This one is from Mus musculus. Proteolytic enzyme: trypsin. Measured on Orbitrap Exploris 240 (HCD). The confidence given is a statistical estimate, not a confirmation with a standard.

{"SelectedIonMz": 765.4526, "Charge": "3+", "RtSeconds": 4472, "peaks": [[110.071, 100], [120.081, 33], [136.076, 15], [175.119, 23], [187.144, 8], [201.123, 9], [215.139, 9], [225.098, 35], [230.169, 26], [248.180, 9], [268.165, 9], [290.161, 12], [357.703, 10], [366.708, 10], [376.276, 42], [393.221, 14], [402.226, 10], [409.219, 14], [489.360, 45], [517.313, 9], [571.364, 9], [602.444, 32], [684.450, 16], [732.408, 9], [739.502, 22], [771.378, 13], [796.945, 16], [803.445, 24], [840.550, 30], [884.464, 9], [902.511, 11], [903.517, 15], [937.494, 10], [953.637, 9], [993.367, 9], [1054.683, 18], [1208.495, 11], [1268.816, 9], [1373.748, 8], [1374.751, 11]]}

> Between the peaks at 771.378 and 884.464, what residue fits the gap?
The residue mass of leucine or isoleucine (L/I) is 113.084, which matches the gap of 113.086.

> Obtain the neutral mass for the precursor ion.
By the relation M = (m/z − 1.00728) × 3, M is 2293.336 Da.

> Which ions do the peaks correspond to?
376.28 y1, 489.36 y2, 602.44 y3, 739.50 y4, 840.55 y5, 953.64 y6, 1054.68 y7, 1268.82 y9, 225.10 b2, 409.22 b4, 771.38 b8, 884.46 b9, 937.49 b10-18, 187.14 TI-28 internal, 201.12 SL internal, 215.14 TI internal, 110.07 immonium H, 120.08 immonium F, 230.17 cleaved tag

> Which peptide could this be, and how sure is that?
HSLAFASGLAATITITHLLK[TMT6plex] - 99%

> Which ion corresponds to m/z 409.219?
The m/z 409.219 peak is b4, meaning the first 4 residues (HSLA), charge 1+.